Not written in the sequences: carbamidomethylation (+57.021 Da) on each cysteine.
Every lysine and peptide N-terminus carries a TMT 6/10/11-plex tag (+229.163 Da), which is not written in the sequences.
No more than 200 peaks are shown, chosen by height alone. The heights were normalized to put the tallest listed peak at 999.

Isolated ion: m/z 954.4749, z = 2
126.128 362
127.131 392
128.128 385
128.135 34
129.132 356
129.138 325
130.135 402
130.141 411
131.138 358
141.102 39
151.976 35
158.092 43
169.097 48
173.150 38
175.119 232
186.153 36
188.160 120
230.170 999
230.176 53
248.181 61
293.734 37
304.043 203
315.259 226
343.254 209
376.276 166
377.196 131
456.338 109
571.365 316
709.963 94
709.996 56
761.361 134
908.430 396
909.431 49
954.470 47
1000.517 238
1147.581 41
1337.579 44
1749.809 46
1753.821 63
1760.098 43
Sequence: ILDQGEDFPASEMAR
ID confidence: firm
Modifications: only the fixed ones | Formula: C79[13C]4H131N20[15N]O28S | Theoretical neutral mass: 1906.9298 Da | Cleavages seen: 7 of 14 | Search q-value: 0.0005 | Observed mass: 1906.935 Da
Explained peaks: 175.12 y1, 377.20 y3, 761.36 y7, 908.43 y8, 1337.58 y12, 343.25 b1, 456.34 b2, 571.37 b3, 1000.52 b7, 1147.58 b8, 158.09 y1-NH3, 315.26 a1, 954.47 p^2+, 141.10 internal PA-CO, 169.10 internal PA, 230.17 intact tag, 126.13 reporter ion, 127.13 reporter ion, 128.13 reporter ion, 128.14 reporter ion, 129.13 reporter ion, 129.14 reporter ion, 130.14 reporter ion, 130.14 reporter ion, 131.14 reporter ion, 909.43 y8 M+1

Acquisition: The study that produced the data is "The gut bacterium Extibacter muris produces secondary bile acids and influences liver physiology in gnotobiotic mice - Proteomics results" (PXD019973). The analysed material came from Mus musculus. Sample details: material: liver. The protein sample was treated with trypsin for digestion. Measurements were performed with Q Exactive HF as the instrument.